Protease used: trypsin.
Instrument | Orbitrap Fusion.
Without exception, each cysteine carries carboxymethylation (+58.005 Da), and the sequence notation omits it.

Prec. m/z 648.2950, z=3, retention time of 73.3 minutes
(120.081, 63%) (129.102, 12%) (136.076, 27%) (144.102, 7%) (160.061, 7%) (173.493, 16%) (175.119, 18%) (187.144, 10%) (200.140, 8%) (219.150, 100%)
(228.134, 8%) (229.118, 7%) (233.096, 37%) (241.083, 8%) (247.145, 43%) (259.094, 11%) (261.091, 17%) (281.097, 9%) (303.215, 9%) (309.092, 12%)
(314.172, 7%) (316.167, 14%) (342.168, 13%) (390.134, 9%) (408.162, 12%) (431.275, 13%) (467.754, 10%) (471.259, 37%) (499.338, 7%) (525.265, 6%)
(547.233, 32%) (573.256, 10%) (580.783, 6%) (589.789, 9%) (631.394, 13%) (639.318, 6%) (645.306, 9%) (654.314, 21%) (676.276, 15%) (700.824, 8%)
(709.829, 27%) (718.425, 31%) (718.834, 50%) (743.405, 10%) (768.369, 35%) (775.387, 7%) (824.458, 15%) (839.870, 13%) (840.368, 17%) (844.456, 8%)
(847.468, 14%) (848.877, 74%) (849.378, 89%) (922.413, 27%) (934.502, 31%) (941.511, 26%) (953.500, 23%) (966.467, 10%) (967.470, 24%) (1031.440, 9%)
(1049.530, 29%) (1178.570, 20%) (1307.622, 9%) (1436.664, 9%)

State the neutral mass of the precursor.
1941.863 Da, from (m/z − 1.00728) × 3.

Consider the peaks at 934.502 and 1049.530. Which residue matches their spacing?
It works out to 115.028, which fits aspartate (D) (residue mass 115.027).

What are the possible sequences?
VFCVEEEDSESSLQKR
Confidence in the match: high
Other candidates: none found

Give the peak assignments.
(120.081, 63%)[F immonium] (129.102, 12%)[?] (136.076, 27%)[?] (144.102, 7%)[?] (160.061, 7%)[?] (173.493, 16%)[?] (175.119, 18%)[y(1)] (187.144, 10%)[?] (200.140, 8%)[?] (219.150, 100%)[a(2)]
(228.134, 8%)[?] (229.118, 7%)[int. VE] (233.096, 37%)[int. CV-CO] (241.083, 8%)[int. EE-H2O] (247.145, 43%)[b(2)] (259.094, 11%)[int. EE] (261.091, 17%)[int. CV] (281.097, 9%)[int. FC-CO] (303.215, 9%)[y(2)] (309.092, 12%)[int. FC]
(314.172, 7%)[?] (316.167, 14%)[?] (342.168, 13%)[?] (390.134, 9%)[int. CVE] (408.162, 12%)[b(3)] (431.275, 13%)[y(3)] (467.754, 10%)[y(8)++] (471.259, 37%)[?] (499.338, 7%)[?] (525.265, 6%)[y(9)++]
(547.233, 32%)[?] (573.256, 10%)[?] (580.783, 6%)[y(10)-H2O++] (589.789, 9%)[y(10)++] (631.394, 13%)[y(5)] (639.318, 6%)[?] (645.306, 9%)[y(11)-H2O++] (654.314, 21%)[y(11)++] (676.276, 15%)[?] (700.824, 8%)[?]
(709.829, 27%)[y(12)-H2O++] (718.425, 31%)[y(6)] (718.834, 50%)[y(12)++] (743.405, 10%)[?] (768.369, 35%)[y(13)++] (775.387, 7%)[?] (824.458, 15%)[?] (839.870, 13%)[y(14)-H2O++] (840.368, 17%)[y(14)-NH3++] (844.456, 8%)[?]
(847.468, 14%)[y(7)] (848.877, 74%)[y(14)++] (849.378, 89%)[y(14)++ M+1] (922.413, 27%)[y(15)++] (934.502, 31%)[y(8)] (941.511, 26%)[?] (953.500, 23%)[?] (966.467, 10%)[?] (967.470, 24%)[?] (1031.440, 9%)[?]
(1049.530, 29%)[y(9)] (1178.570, 20%)[y(10)] (1307.622, 9%)[y(11)] (1436.664, 9%)[y(12)]

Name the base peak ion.
Identity of m/z 219.150: a(2) - the first 2 residues (VF), charge 1+, minus CO.

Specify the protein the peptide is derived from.
Ribosomal RNA processing protein 1 homolog B (RRP1B, Q14684), residues 384 to 399.